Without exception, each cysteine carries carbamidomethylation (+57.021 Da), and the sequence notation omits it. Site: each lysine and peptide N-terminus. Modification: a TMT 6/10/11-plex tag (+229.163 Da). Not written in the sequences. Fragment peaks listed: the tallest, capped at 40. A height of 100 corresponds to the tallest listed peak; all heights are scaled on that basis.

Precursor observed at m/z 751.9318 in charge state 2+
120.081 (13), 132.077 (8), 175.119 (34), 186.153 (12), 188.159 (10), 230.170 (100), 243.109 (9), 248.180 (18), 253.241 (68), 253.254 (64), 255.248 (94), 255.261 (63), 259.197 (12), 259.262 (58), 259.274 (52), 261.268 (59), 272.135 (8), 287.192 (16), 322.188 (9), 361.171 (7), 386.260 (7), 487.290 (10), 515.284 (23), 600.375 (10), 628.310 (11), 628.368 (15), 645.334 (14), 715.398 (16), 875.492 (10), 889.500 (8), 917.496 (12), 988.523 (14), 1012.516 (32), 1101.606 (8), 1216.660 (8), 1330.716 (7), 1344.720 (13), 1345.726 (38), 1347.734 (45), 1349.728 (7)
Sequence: GPMISTTALINR (70%) or GPMISTTALLNR (30%)
Neutral mass: 1501.849 Da
Peak annotations under the best match: 175.119 (y1), 230.170 (whole tag), 259.197 (a1), 272.135 (y2-NH3), 287.192 (b1), 487.290 (a3), 515.284 (b3), 600.375 (a4), 628.368 (b4), 715.398 (b5), 875.492 (y8), 889.500 (a7), 917.496 (b7), 988.523 (b8), 1101.606 (b9), 1216.660 (y11)

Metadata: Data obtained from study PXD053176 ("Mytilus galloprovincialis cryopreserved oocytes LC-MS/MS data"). Derived from Mytilus galloprovincialis. Conditions of this sample: material: oocytes; multiplexed conditions: seawater control, DMSO 1.5 M, ethylene glycol 1.5 M, each cryoprotectant with flash freezing or monitored slow freezing; fraction: 7. Protease: trypsin. Spectra were acquired on LTQ Orbitrap Elite.